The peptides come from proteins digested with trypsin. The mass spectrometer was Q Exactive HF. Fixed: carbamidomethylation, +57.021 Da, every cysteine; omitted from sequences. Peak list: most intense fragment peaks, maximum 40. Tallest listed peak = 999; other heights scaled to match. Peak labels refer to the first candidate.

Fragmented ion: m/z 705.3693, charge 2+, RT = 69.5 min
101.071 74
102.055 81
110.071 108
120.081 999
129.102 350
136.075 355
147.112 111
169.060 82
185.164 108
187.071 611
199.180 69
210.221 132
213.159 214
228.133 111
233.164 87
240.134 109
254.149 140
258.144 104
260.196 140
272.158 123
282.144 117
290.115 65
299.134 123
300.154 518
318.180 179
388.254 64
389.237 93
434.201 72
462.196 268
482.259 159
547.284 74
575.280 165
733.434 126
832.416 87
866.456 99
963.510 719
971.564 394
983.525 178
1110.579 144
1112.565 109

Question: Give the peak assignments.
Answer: 120.081 is immonium F, 963.510 is y8, 187.071 is b2, 300.154 is b3, 136.075 is immonium Y, 462.196 is int(PSNY), 318.180 is int(GLF), 575.280 is int(PSNYI), 482.259 is y8++, 1110.579 is y9, 260.196 is y2, 299.134 is int(PSN), 272.158 is a3, 282.144 is b3-H2O, 240.134 is int(EK-H2O), 258.144 is int(EK), 866.456 is y7, 389.237 is y3, 169.060 is b2-H2O, 102.055 is a1, 547.284 is y9-NH3++

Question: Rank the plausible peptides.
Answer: EGLFPSNYIEKI
Confidence in the match: secure, 99%